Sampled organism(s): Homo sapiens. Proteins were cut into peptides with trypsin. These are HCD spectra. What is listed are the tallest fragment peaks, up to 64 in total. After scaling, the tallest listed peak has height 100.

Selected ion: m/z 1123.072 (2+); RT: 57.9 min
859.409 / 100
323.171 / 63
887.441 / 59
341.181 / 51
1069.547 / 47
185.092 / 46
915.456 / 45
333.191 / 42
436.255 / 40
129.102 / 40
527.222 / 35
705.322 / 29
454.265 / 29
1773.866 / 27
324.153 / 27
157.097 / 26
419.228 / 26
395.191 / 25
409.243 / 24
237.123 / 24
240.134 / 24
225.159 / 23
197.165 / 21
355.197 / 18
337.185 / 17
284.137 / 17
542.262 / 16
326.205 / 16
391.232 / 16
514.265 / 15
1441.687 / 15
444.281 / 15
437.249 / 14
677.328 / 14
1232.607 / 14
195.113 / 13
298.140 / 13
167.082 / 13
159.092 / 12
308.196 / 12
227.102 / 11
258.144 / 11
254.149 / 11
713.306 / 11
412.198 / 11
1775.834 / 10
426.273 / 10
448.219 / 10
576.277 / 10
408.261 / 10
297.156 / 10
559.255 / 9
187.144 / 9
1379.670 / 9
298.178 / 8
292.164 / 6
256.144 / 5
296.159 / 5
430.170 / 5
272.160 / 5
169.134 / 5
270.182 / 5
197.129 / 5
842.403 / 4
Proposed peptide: GVTTLPPEAFYPIPWQDWK, 99%
Modifications: none
Formula: C110H153N23O28
Calculated monoisotopic mass: 2244.1255 Da
Cleavages seen: 10 of 18
Source protein: Lactosylceramide 4-alpha-galactosyltransferase (A4GALT, Q9NPC4)
Location: 275-293
Protein's organism: Homo sapiens
Measured neutral mass: 2244.129 Da
Residues the ladder does not order: G1-V2, T4-L5, P6-A9, P12-I13, P14-W15, W18-K19
Peak assignments:
129.10: a2
157.10: b2
159.09: immonium W
240.13: b3-H2O
258.14: b3
298.14: internal PEA
308.20: internal LPP
324.15: internal PPE
333.19: y2
341.18: b4-H2O
395.19: internal PPEA
409.24: internal TLPP
412.20: internal PWQ
430.17: internal WQD
448.22: y3
454.27: b5-H2O
527.22: internal PWQD
542.26: internal PPEAF
559.26: y4-NH3
576.28: y4
705.32: internal PPEAFY
713.31: internal PWQDW
859.41: y6
887.44: y14++
1069.55: y8
1232.61: y9
1379.67: y10
1773.87: y14